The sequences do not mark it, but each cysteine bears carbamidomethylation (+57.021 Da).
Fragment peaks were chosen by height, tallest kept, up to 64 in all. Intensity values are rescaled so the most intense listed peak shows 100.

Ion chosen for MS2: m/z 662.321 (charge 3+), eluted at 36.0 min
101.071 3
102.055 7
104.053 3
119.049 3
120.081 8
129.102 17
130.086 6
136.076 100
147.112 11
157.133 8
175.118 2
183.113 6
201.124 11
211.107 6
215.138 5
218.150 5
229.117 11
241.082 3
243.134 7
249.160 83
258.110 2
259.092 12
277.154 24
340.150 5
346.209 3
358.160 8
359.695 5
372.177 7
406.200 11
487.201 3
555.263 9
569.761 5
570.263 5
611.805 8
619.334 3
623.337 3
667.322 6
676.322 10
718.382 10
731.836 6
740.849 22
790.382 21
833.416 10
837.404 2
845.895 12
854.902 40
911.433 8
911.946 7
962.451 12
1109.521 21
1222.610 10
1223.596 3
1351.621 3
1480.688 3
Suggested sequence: YLEVEELFEDSREGAAK, 99%
Cleavages seen: 12 of 16 | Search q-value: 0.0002 | From protein: Acetyl-coA carboxylase (BN1205_071180, V4YZX5) | Location: 1245-1261
Assignments:
* 102.055 = immonium E
* 120.081 = immonium F
* 129.102 = y1-H2O+
* 130.086 = y1-NH3+
* 136.076 = immonium Y
* 147.112 = y1+
* 201.124 = y2-NH3+
* 211.107 = internal EV-H2O
* 215.138 = internal LE-CO
* 218.150 = y2+
* 229.117 = internal EV
* 241.082 = internal EE-H2O
* 243.134 = internal LE
* 249.160 = a2+
* 258.110 = internal EGA
* 259.092 = internal EE
* 277.154 = b2+
* 340.150 = internal EVE-H2O
* 346.209 = y4+
* 358.160 = internal EVE
* 359.695 = y7++
* 372.177 = internal EEL
* 406.200 = b3+
* 487.201 = internal EVEE
* 555.263 = y10++
* 611.805 = y11++
* 667.322 = y12-H2O++
* 676.322 = y12++
* 718.382 = y7+
* 731.836 = y13-H2O++
* 740.849 = y13++
* 790.382 = y14++
* 833.416 = y8+
* 845.895 = y15-H2O++
* 854.902 = y15++
* 962.451 = y9+
* 1109.521 = y10+
* 1222.610 = y11+
* 1480.688 = y13+

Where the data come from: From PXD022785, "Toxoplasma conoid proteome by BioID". The sample was sourced from Toxoplasma gondii RH. The study sought to identify conoid-associated proteins in Toxoplasma gondii tachyzoites by proximity biotinylation (BioID). Three apical bait proteins (SAS6L, RNG2, MORN3) were fused to the biotin ligase BirA*, and streptavidin-enriched proteins were compared with those from the untagged parental line by label-free spectral counting. The enzyme used for digestion was trypsin. MS/MS acquired on Q Exactive.